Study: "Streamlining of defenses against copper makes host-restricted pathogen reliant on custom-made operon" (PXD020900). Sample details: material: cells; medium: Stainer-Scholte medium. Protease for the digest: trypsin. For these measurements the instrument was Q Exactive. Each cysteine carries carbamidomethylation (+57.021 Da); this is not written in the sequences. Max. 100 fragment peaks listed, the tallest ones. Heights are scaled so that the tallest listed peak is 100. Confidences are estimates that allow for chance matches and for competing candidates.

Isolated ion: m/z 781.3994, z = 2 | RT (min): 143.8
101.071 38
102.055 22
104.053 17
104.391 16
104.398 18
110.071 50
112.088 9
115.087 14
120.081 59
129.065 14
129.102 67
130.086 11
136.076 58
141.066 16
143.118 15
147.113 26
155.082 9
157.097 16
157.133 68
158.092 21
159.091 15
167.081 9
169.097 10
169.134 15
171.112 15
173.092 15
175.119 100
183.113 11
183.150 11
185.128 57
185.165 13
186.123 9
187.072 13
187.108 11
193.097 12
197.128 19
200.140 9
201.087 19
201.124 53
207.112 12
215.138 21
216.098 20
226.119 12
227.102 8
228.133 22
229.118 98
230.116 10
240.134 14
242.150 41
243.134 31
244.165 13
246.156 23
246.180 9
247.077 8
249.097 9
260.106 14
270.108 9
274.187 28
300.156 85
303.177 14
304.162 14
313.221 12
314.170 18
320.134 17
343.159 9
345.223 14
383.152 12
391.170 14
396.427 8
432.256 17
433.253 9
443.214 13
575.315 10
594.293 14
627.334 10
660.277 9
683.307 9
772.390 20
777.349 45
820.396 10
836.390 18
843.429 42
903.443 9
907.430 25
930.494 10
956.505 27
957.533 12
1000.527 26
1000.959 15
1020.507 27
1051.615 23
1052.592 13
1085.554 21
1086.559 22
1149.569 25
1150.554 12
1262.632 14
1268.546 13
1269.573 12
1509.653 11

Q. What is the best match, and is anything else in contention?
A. VEALELANM[Oxidation]TEVAR (confident, 99%)

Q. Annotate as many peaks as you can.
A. 175.119: y(1); 246.156: y(2); 345.223: y(3); 575.315: y(5); 836.390: y(7); 907.430: y(8); 1020.507: y(9); 1149.569: y(10); 1262.632: y(11); 229.118: b(2); 300.156: b(3); 158.092: y(1)-NH3; 843.429: y(8)-CH4SO; 1085.554: y(10)-CH4SO; 201.124: a(2); 772.390: precursor-H2O++; 314.170: internal EAL; 443.214: internal EALE; 102.055: imm(E); 104.053: imm(M); 112.088: imm(R-NH3); 1086.559: y(10)-CH4SO 13C

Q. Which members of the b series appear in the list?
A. b2 and b3.

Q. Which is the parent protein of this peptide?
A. Succinate dehydrogenase flavoprotein subunit (sdhA, A0ABR4RIV5), residues 515 to 528.

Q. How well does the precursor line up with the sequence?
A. The error is +1.6 ppm relative to the theoretical m/z of 781.3982.